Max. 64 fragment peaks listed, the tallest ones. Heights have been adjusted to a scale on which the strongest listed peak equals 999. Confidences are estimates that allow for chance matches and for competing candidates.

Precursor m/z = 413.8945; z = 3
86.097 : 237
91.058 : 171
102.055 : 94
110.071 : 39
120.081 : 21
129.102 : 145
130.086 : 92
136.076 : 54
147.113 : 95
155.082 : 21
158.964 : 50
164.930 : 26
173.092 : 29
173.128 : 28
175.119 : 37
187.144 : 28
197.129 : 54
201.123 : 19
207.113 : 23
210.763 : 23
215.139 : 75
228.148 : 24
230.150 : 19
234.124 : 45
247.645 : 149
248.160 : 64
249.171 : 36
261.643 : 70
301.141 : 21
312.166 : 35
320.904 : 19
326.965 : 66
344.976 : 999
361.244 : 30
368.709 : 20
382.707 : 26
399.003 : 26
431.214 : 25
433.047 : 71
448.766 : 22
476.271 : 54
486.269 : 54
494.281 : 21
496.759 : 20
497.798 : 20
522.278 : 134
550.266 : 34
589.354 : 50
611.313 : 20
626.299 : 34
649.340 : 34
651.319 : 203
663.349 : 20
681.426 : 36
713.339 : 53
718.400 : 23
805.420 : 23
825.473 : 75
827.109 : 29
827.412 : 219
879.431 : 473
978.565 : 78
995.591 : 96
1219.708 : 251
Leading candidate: VREHEIDITK
ID confidence: 0.99
Modifications: none | Chemical formula: C53H90N16O18 | Monoisotopic mass: 1238.6619 Da | Precursor mass error: -0.2 ppm | Protein: cysteine desulfurase (sufS, A0A060HFV0) | Position in protein: 307-316 | Organism: Nitrososphaera viennensis | Neutral mass: 1238.662 Da | Order not fixed by the main ion series: V1-H4
Assigned peaks: b7 at 879.431, Imm-L/I at 86.097, b5 at 651.319, y1-H2O at 129.102, b4 at 522.278, y1 at 147.113, Imm-E at 102.055, y1-NH3 at 130.086, b4++ at 261.643, y2 at 248.160, y4 at 476.271, y5 at 589.354, Imm-H at 110.071, y3 at 361.244, b6++ at 382.707, b7-H2O++ at 431.214, y6 at 718.400, a4 at 494.281, b2-NH3++ at 120.081, b8++ at 496.759, y2-H2O at 230.150

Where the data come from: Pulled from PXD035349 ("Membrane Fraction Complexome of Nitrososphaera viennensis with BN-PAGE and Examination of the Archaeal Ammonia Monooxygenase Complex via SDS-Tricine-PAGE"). Source organism: Nitrososphaera viennensis EN76. Conditions of this sample: strain: EN76; material: membrane fraction; medium: freshwater medium with ammonium chloride and pyruvate; setting: continuous bioreactor culture; extract: n-dodecyl-beta-D-maltoside solubilised membrane proteins, gel bands. Enzymatic digestion was performed using trypsin. Source instrument: Q Exactive HF. Charge deconvolution was applied to those fragments whose charge was readable.